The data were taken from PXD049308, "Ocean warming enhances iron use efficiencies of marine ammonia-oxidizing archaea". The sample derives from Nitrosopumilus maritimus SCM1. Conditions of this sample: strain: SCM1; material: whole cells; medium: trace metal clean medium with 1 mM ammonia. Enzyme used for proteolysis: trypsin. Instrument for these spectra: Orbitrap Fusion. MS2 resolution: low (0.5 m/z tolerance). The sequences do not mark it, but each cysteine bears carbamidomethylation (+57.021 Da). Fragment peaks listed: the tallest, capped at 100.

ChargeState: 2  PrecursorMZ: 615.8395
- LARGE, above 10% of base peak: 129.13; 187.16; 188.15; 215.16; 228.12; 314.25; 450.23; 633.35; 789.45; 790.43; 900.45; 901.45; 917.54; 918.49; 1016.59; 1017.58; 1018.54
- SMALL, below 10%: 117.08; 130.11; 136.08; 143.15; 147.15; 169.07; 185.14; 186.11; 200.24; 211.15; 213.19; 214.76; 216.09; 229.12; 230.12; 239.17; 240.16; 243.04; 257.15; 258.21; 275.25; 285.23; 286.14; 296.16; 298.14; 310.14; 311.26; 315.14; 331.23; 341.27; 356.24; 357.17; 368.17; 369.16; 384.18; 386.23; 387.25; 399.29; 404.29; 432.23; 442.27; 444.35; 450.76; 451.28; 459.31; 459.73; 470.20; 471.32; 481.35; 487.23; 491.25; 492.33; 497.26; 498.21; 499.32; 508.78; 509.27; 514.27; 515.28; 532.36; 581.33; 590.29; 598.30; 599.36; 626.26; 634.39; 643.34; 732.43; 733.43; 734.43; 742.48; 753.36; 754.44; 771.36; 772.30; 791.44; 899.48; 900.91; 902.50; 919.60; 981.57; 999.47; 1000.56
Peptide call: TIVQGVTQEQK (99%)
Modifications: none
Calculated mass: 1229.6616 Da
Precursor error: +2.3 ppm
Matched intensity: 66%
Source protein: Uncharacterized protein (Nmar_0862, A9A1C3)
Protein's organism: Nitrosopumilus maritimus
Measured neutral mass: 1229.664 Da
Order not shown by the fragments: T1-I2
Annotation: 187.16 a2 | 789.45 y7 | 215.16 b2 | 1016.59 y9 | 790.43 y7 iso1 | 900.45 y8-NH3 | 1017.58 y9 iso1 | 633.35 y5 | 917.54 y8 | 314.25 b3 | 450.23 y8-H2O^2 | 918.49 y8 iso1 | 129.13 y1-H2O | 515.28 y4-NH3 | 386.23 y3-H2O or y7-H2O^2 | 634.39 y5 iso1 | 258.21 y2-NH3 | 532.36 y4 | 732.43 y6 | 275.25 y2 | 147.15 y1 | 899.48 y8-H2O | 404.29 y3 | 514.27 y4-H2O | 598.30 b6 | 733.43 y6 iso1 | 581.33 b6-NH3 | 442.27 b4 | 481.35 b5-H2O | 296.16 b3-H2O